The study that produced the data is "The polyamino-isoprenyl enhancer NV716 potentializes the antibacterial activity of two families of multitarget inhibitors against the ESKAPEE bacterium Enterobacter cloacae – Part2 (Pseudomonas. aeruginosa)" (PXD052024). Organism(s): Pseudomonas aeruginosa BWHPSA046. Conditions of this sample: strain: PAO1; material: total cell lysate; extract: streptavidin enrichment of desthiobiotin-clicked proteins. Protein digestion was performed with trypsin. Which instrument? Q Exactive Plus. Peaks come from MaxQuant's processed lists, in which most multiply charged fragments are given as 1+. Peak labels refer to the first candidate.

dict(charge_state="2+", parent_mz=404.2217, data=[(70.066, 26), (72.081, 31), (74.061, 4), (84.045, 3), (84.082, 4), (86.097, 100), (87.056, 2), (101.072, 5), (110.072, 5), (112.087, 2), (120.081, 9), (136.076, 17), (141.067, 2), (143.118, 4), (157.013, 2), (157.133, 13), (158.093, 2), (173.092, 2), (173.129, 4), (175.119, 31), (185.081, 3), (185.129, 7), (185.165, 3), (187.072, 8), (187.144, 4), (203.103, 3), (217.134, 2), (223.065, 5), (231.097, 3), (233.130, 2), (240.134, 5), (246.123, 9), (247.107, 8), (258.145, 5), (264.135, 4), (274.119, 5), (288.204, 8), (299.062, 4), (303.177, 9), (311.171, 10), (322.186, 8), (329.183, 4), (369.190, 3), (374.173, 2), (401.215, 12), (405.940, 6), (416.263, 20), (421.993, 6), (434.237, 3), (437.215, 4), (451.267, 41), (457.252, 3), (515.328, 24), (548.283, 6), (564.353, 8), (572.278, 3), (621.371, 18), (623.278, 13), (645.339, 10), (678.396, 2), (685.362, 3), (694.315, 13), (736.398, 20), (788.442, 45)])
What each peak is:
175.119: y1
288.204: y2
451.267: y3
564.353: y4
621.371: y5
736.398: y6
187.072: b2
158.093: y1-NH3
434.237: y3-NH3
86.097: imm(L/I)
112.087: imm(R-NH3)
136.076: imm(Y)
First choice: AN[Deamidated]GIYLR
Match confidence: 99%
Molecular formula: C36H58N10O11; Theoretical neutral mass: 806.4287 Da; Mass error: +0.2 ppm; Matched intensity: 40%; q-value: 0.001; Order not shown by the fragments: none